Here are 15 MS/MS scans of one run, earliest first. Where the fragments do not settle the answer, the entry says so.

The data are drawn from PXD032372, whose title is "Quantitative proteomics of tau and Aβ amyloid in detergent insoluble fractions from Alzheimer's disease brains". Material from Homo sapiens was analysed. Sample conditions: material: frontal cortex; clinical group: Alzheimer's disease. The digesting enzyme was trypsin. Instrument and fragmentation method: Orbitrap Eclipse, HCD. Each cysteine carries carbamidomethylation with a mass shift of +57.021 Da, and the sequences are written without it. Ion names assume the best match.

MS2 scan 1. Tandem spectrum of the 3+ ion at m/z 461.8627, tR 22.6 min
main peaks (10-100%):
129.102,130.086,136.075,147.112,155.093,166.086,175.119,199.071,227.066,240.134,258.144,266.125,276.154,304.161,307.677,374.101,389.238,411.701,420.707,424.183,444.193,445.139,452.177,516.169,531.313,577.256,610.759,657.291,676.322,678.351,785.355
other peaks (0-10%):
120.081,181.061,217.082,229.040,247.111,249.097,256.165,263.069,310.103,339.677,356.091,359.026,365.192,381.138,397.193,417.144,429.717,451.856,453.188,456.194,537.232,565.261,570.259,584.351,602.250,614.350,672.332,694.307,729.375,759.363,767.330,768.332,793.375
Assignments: no ion series assigned
Putative peptide: no reliable match

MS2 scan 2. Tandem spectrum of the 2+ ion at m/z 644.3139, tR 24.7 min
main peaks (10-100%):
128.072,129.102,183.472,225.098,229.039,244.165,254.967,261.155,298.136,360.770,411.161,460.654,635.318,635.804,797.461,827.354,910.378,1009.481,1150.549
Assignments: 261.155 (y2), 1150.549 (y11), 225.098 (b2), 411.161 (b4), 827.354 (b8), 129.102 (y1-H2O), 910.378 (b9-H2O), 635.804 (prec-NH3++)
Putative peptide: HSDASLTDTVNK (prob. 0.85); alternatively something unlisted (prob. 0.15)

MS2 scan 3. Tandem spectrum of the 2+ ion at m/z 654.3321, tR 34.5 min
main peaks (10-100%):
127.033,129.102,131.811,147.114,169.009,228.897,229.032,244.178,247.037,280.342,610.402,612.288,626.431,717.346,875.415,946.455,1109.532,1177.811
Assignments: 717.346 (y7), 875.415 (y9), 946.455 (y10), 1109.532 (y11)
Putative peptide: VVYASATGASEPR (prob. 0.90)

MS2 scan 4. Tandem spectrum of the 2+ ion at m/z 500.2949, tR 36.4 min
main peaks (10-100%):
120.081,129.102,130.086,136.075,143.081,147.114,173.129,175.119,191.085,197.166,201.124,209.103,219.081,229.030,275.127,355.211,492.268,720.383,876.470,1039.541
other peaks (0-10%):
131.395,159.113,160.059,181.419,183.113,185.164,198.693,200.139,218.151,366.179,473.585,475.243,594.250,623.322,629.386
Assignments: no ion series assigned
Putative peptide: no reliable match

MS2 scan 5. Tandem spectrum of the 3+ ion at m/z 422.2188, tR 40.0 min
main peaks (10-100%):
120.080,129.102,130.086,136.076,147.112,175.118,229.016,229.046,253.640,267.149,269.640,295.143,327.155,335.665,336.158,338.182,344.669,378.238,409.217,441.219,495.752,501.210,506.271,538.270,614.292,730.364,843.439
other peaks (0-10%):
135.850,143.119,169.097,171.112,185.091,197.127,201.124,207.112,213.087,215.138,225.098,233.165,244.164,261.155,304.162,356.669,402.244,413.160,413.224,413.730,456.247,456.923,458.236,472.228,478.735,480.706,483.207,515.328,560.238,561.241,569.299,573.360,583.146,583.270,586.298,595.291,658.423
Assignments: 175.118 (y1), 304.162 (y2), 441.219 (y3), 538.270 (y4), 269.640 (y4++), 501.210 (b4), 614.292 (b5), 586.298 (a5), 120.080 (imm(F))
Putative peptide: HTDFLLPHER (prob. 0.85); alternatively something unlisted (prob. 0.15)

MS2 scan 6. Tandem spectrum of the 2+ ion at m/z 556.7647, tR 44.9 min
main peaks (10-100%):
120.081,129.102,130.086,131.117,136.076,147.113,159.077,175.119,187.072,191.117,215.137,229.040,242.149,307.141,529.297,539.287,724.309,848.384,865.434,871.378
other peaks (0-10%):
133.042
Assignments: 147.113 (y1), 307.141 (y2), 724.309 (y6), 871.378 (y7), 242.149 (b2), 129.102 (y1-H2O), 130.086 (y1-NH3), 120.081 (imm(F)), 133.042 (imm(C(cam)))
Putative peptide: IQFACSVCK (prob. 0.90)

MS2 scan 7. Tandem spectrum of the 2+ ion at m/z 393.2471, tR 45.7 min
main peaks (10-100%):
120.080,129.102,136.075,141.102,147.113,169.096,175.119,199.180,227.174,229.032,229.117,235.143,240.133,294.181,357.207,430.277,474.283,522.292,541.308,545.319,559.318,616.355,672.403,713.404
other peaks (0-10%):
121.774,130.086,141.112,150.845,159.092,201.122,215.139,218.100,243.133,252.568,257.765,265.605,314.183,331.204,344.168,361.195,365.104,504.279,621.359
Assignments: 175.119 (y1), 331.204 (y3), 430.277 (y4), 559.318 (y5), 672.403 (y6), 227.174 (b2), 314.183 (y3-NH3), 541.308 (y5-H2O), 199.180 (a2)
Putative peptide: ILEVVGR (prob. 0.85); alternatively something unlisted (prob. 0.15)

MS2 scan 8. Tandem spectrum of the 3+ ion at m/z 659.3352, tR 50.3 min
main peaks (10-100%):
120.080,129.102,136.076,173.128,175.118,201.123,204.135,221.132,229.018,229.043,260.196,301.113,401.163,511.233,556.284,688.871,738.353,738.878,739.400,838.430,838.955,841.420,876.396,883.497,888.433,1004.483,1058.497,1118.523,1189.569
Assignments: no ion series assigned
Putative peptide: unknown

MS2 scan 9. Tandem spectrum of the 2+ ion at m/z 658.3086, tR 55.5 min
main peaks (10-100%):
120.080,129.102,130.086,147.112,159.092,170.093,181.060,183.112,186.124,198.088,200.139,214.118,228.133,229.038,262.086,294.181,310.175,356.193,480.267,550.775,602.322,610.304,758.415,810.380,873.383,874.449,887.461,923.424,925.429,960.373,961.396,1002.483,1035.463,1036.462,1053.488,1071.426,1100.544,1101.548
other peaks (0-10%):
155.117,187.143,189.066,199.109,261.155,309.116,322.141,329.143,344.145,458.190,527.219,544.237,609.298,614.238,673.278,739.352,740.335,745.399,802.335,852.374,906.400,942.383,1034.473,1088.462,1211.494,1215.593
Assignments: no ion series assigned
Putative peptide: unassigned
Some peaks fit a peptide that may have been co-isolated: VNVDEVGGEALGR (2+), giving 214.118 (b2), 602.322 (y6), 758.415 (y8), 887.461 (y9), 1002.483 (y10), 1101.548 (y11), 1215.593 (y12)

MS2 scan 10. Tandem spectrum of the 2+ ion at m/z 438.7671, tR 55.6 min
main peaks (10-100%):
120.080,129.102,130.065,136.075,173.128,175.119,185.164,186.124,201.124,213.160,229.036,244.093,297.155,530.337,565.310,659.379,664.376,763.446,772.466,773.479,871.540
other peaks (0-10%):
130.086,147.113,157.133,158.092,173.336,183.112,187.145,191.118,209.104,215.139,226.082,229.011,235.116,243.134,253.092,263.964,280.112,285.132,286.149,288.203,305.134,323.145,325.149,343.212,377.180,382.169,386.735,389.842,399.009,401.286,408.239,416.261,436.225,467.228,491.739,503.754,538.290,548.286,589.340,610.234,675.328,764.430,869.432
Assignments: 175.119 (y1), 288.203 (y2), 565.310 (y4), 664.376 (y5), 763.446 (y6), 213.160 (b2), 589.340 (b5), 158.092 (y1-NH3), 548.286 (y4-NH3), 185.164 (a2), 377.180 (int VNY), 136.075 (imm(Y))
Putative peptide: LVVNYLR (prob. 0.85); alternatively something unlisted (prob. 0.15)
Further peaks fit a co-eluting peptide: SLENVLEINKR (3+), giving 201.124 (b2), 530.337 (y4), 659.379 (y5), 772.466 (y6), 871.540 (y7)

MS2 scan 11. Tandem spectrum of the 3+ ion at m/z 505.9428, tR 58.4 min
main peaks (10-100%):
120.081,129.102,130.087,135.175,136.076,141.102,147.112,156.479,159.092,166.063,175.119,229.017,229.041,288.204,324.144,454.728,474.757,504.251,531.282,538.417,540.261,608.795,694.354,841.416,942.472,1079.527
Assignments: no ion series assigned
Putative peptide: unassigned

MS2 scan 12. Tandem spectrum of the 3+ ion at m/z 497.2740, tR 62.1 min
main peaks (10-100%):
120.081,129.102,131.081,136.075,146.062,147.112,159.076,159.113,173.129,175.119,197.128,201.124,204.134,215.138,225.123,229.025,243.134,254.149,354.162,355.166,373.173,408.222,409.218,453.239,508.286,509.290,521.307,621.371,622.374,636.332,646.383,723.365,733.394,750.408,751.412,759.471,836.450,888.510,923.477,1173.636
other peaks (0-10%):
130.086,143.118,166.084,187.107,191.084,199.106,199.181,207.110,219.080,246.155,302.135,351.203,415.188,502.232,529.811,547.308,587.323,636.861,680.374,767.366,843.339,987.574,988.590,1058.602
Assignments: no ion series assigned
Putative peptide: none found
Some peaks fit a peptide that may have been co-isolated: ASLSDIGFGK (2+), giving 147.112 (y1), 159.076 (b2), 204.134 (y2), 351.203 (y3), 408.222 (y4), 521.307 (y5), 636.332 (y6), 723.365 (y7), 836.450 (y8), 923.477 (y9)

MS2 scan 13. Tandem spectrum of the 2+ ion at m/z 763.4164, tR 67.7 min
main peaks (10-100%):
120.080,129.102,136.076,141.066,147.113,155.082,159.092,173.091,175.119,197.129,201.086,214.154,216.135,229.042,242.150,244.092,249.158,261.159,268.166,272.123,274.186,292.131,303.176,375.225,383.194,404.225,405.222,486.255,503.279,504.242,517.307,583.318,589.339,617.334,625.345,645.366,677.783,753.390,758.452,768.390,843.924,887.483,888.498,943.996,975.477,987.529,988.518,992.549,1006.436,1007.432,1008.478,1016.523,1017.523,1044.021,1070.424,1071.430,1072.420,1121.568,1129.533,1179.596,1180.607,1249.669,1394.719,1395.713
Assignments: no ion series assigned
Putative peptide: no confident match

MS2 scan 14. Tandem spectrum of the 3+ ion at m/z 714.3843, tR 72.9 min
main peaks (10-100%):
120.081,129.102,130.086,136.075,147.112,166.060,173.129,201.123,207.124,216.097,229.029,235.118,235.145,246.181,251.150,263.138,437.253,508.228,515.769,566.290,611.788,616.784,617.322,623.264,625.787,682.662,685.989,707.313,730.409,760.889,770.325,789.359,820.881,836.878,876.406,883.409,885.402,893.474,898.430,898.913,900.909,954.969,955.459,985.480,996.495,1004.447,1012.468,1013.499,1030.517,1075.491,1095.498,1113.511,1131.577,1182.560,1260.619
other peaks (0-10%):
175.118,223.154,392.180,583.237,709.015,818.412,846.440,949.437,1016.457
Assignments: no ion series assigned
Putative peptide: no peptide assigned

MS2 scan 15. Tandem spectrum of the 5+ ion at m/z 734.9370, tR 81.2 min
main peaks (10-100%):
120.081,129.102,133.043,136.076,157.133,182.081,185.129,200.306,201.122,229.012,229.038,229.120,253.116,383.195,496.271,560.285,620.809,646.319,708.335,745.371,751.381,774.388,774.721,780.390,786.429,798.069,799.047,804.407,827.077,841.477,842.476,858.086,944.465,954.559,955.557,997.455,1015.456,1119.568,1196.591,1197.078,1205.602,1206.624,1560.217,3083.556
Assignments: no ion series assigned
Putative peptide: unidentified